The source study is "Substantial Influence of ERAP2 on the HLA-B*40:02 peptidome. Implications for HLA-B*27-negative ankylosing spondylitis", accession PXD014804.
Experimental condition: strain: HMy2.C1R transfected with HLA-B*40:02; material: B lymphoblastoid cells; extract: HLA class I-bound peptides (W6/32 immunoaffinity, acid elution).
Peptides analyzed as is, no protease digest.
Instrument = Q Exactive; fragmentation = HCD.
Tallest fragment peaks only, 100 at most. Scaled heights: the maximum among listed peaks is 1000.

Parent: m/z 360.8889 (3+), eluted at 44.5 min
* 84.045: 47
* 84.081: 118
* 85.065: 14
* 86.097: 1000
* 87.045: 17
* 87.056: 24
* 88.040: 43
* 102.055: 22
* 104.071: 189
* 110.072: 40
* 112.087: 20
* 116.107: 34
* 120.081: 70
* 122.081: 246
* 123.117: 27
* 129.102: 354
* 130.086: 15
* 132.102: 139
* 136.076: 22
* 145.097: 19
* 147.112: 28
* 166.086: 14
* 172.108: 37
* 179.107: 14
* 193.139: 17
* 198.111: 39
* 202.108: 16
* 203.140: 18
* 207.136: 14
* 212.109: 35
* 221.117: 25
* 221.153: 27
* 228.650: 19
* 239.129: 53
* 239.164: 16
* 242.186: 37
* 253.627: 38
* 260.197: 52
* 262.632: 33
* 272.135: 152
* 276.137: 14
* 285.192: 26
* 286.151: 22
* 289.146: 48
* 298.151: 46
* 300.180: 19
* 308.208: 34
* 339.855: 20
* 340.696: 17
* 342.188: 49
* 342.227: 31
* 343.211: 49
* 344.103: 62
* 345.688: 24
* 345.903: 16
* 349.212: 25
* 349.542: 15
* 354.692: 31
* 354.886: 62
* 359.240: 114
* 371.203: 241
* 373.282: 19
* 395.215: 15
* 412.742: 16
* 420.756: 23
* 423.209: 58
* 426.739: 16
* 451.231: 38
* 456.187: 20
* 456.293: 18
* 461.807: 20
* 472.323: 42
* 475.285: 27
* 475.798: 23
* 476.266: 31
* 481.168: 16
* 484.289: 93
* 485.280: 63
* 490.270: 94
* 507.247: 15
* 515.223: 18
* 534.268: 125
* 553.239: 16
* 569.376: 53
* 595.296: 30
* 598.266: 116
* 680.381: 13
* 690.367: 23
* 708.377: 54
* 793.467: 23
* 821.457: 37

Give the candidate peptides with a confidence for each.
1. REHTALLKI [confident]

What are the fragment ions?
Imm-E-H2O (84.045), Imm-K-NH3 (84.081), Imm-L/I (86.097), Imm-E (102.055), Imm-H (110.072), Imm-R-NH3 (112.087), y1 (132.102), b3++ (212.109), y2-H2O (242.186), b4-H2O++ (253.627), y2 (260.197), b4++ (262.632), b2 (286.151), b5-H2O++ (289.146), b5++ (298.151), b6-H2O++ (345.688), b6++ (354.692), prec-H2O+++ (354.886), y3 (373.282), a3 (395.215), b3 (423.209), b8++ (475.285), b5 (595.296), a6 (680.381), b6-H2O (690.367), b6 (708.377), a7 (793.467), b7 (821.457)
Looks chimeric with: NERDPIRAL [z=3] - y2 (203.140), y3 (359.240), y4 (472.323), b4 (515.223), y5 (569.376)